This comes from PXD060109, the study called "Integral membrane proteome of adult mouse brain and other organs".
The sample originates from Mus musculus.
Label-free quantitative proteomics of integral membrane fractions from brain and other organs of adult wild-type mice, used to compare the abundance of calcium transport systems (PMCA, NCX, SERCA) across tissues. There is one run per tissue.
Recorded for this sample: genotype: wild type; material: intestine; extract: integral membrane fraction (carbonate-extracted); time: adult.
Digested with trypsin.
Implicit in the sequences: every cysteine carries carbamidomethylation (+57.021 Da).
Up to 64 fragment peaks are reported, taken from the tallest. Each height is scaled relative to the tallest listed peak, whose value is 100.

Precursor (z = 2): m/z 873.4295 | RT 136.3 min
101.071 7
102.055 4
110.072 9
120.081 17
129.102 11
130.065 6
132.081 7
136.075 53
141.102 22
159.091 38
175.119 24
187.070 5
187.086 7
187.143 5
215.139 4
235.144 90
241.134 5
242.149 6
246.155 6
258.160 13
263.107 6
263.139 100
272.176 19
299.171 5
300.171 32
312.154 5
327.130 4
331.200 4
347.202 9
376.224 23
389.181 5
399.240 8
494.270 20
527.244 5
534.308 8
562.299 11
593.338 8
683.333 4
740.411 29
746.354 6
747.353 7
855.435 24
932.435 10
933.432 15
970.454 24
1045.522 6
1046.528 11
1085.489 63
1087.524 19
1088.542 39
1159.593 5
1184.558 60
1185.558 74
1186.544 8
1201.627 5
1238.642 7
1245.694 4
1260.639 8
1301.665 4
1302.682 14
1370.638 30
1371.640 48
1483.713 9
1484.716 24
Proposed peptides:
* YVLWVDDDFVFTAR (prob. 99%)
Modified residues: none | Calculated monoisotopic mass: 1744.8461 Da | Intensity explained: 71% | Bond coverage: 12 of 13 | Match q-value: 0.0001 | Taxon: Mus musculus | Neutral mass: 1744.844 Da
Interpreted peaks: 120.081 = F immonium | 136.075 = Y immonium | 159.091 = W immonium | 175.119 = y1 | 235.144 = a2 | 246.155 = y2 | 263.139 = b2 | 272.176 = internal-LW-CO | 300.171 = internal-LW | 347.202 = y3 | 376.224 = b3 | 399.240 = internal-VLW | 494.270 = y4 | 534.308 = a4 | 562.299 = b4 | 593.338 = y5 | 740.411 = y6 | 855.435 = y7 | 970.454 = y8 | 1085.489 = y9 | 1184.558 = y10 | 1185.558 = y10 13C | 1370.638 = y11 | 1371.640 = y11 13C | 1483.713 = y12